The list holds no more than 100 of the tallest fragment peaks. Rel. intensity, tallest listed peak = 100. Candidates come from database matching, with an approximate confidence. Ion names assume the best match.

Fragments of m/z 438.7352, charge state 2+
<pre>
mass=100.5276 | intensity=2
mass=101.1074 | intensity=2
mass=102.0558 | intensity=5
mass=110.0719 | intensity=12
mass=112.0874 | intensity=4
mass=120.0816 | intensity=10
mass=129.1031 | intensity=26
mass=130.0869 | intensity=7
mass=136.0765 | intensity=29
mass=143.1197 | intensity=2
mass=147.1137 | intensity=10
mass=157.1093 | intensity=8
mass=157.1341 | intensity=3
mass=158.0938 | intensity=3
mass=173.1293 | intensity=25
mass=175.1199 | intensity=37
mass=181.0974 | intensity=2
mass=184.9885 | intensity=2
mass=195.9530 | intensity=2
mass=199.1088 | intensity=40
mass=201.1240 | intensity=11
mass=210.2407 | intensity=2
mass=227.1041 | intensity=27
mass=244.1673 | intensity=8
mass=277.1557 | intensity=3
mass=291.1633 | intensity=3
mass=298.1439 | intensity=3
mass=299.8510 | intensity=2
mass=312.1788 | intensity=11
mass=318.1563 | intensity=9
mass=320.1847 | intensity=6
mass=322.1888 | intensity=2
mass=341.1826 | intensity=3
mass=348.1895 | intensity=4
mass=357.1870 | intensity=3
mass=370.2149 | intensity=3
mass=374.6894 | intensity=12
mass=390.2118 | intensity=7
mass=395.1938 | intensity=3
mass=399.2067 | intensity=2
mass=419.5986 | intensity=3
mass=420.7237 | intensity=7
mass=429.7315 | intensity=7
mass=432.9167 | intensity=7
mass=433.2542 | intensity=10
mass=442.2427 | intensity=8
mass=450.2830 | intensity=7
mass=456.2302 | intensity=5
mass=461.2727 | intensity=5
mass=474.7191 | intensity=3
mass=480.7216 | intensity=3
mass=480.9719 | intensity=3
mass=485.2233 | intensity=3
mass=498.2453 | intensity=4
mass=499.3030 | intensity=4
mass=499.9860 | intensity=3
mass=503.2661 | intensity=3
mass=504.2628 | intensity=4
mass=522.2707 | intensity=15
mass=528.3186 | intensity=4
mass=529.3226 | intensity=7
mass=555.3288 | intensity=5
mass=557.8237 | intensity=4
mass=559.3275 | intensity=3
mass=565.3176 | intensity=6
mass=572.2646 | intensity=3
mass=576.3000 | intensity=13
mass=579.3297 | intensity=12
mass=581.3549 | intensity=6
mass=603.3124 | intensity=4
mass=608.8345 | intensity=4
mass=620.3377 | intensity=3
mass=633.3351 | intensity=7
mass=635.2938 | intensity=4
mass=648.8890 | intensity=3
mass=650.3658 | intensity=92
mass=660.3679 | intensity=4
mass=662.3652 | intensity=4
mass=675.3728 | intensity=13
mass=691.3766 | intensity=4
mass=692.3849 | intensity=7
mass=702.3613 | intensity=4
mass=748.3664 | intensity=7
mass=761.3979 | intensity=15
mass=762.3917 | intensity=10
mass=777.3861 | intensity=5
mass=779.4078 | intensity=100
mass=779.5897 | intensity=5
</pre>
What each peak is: 147.1137 = y1 +K, 450.2830 = y3 +RF, 579.3297 = y4 +E, 650.3658 = y5 +A, 779.4078 = y6 +E, 390.2118 = y6²⁺, 227.1041 = b2 +PE, 298.1439 = b3 +A, 129.1031 = y1-H2O, 130.0869 = y1-NH3, 277.1557 = y2-NH3, 433.2542 = y3-NH3, 633.3351 = y5-NH3, 761.3979 = y6-H2O, 762.3917 = y6-NH3, 199.1088 = a2, 429.7315 = parent-H2O²⁺, 504.2628 = internal AERF, 101.1074 = Imm-K, 102.0558 = Imm-E, 112.0874 = Imm-R-NH3, 120.0816 = Imm-F
Peptide candidates:
- PEAERFK [strong, 95%]
Calculated mass: 875.4501 Da; Precursor error: +6.5 ppm; Explained intensity: 50%; Bonds covered: 5 of 6; Peptide ends: one end was not made by the enzyme; Residues the ladder does not order: R5-F6

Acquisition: The specimen is from Acididesulfobacillus acetoxydans. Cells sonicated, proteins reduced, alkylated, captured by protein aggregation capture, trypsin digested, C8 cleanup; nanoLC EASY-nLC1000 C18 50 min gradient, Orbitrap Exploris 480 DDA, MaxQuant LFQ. Conditions of this sample: strain: DSM 29876; material: cells; medium: anoxic basal medium with glycerol and yeast extract; time: mid-exponential phase; treatment: nitrate as electron acceptor (20 mM nitrate). For digestion, trypsin was used. Run on Orbitrap Exploris 480, fragmented with HCD.